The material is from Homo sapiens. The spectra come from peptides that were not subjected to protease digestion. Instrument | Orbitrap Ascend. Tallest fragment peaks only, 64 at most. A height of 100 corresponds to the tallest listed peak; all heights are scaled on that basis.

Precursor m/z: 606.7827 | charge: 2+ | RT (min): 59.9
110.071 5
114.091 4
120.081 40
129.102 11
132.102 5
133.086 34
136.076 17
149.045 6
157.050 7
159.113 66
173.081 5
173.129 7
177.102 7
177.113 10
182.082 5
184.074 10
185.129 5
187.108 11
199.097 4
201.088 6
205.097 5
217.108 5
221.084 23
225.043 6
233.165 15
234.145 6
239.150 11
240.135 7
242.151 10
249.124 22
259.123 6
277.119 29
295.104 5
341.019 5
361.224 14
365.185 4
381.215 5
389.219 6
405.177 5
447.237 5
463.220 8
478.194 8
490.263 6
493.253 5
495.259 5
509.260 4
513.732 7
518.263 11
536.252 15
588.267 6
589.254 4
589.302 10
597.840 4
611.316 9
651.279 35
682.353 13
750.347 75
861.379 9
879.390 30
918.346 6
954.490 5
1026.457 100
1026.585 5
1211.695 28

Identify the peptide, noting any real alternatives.
SVFEVDGNMSK
Confidence: very high
Alternatives: none

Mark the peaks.
y9 = 1026.46, y7 = 750.35, a2 = 159.11, immonium F = 120.08, y6 = 651.28, y8 = 879.39, int FE = 277.12, int FE-CO = 249.12, y5 = 536.25, b2 = 187.11, y1-H2O = 129.10, y8-H2O = 861.38, b4 = 463.22, y9²⁺ = 513.73, y2 = 234.15, y3 = 365.19

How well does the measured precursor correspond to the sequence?
Calculation gives m/z 606.7819, hence an error of +1.3 ppm.

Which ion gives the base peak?
The peak at m/z 1026.457 belongs to y9, i.e. the last 9 residues (FEVDGNMSK), charge 1+.